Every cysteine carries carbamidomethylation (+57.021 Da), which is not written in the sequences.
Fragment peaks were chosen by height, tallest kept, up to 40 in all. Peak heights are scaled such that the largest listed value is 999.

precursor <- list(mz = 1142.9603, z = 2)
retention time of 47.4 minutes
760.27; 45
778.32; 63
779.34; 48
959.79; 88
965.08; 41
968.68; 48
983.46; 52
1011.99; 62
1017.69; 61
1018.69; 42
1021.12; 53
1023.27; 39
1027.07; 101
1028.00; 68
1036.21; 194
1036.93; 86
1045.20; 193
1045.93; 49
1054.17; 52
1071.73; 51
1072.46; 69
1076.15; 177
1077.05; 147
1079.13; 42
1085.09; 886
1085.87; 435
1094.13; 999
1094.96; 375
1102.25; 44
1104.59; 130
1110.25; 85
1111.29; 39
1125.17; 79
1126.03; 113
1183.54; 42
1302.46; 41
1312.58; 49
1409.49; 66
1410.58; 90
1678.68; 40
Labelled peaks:
y(11)	983.46
y(13) +AE	1183.54
y(14) +E	1312.58
y(15) +P	1409.49
y(21)++	1017.69
b(10)	1102.25
b(12) +AE	1302.46
y(20)-H2O++	959.79
y(22)-H3PO4++	1036.93
b(8)-H3PO4	778.32
b(22)-H3PO4++	1021.12
p-H3PO4++	1094.13
Possible sequences:
- NHPGSDTS[Phospho]PEAEAS[Phospho]SGGGGVALK - very weak
- NHPGSDTS[Phospho]PEAEASS[Phospho]GGGGVALK - very weak
- NHPGS[Phospho]DTSPEAEAS[Phospho]SGGGGVALK - very weak
- NHPGS[Phospho]DTSPEAEASS[Phospho]GGGGVALK - very weak
Localization is not certain.

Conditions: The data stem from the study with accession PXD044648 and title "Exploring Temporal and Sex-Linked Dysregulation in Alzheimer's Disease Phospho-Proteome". Sample from Mus musculus. Experimental condition: material: hippocampus; time: 9 months of age; extract: TiO2-enriched phosphopeptides. Proteolysis was carried out with trypsin. Instrument: LTQ Orbitrap Elite; fragmentation: CID. MS2 resolution: low (0.5 m/z tolerance).